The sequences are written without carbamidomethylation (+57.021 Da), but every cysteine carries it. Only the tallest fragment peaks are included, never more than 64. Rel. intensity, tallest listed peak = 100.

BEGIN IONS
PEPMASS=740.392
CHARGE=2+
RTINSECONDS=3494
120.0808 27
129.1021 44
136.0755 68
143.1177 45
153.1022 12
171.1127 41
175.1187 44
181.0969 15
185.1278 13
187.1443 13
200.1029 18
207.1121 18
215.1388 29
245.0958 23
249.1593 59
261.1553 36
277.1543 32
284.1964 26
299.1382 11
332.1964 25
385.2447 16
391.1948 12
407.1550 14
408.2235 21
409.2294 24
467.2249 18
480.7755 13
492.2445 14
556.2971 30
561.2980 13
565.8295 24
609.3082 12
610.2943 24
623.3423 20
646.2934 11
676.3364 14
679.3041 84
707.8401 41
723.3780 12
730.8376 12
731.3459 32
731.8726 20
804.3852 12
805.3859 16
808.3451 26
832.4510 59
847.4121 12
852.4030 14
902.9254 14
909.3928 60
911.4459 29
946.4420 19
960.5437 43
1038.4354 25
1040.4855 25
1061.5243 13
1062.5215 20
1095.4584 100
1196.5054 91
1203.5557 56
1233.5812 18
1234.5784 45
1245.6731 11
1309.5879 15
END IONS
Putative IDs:
- SFDGLKSENIITR: 0.99
Modifications: none; Formula: C64H106N18O22
Labelled peaks: imm F 120.0808; y1 175.1187; a2 207.1121; b4 407.1550; y8(2+) 480.7755; y10(2+) 565.8295; y11(2+) 623.3423; parent-NH3(2+) 731.8726; y7 832.4510; y8 960.5437; y11 1245.6731

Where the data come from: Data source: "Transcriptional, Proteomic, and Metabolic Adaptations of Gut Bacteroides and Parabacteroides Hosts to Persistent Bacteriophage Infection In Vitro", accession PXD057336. Proteins were subjected to digestion with trypsin. Peptides were fragmented with HCD and the spectra were recorded on Orbitrap Exploris 480.